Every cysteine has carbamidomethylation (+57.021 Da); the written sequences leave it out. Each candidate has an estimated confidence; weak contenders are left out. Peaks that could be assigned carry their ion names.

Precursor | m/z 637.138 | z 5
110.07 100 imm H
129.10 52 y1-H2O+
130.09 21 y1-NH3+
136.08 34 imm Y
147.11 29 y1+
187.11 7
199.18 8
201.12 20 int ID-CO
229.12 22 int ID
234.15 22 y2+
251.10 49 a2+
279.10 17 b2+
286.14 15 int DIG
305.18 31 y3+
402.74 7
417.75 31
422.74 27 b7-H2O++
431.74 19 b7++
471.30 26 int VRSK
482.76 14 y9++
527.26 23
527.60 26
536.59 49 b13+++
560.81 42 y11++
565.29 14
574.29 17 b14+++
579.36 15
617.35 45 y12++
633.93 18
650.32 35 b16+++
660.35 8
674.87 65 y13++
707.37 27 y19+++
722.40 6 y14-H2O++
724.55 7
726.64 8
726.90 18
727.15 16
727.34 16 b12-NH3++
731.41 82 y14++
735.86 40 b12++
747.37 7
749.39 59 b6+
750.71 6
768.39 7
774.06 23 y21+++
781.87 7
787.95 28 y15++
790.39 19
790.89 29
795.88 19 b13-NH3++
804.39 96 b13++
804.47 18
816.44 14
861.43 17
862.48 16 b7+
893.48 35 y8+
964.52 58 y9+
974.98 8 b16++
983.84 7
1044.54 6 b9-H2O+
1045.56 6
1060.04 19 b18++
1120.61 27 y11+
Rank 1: DYVRSKIAEYMNHLIDIGVAGFRIDASK (50%); DYVRSKIAEYMNHLIDIGVAGFRLDASK (50%)
The I/L forms fit the peaks equally well.
Observed mass: 3180.654 Da

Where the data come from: The sample comes from Homo sapiens. Proteins were digested with trypsin. Which fragmentation method? HCD.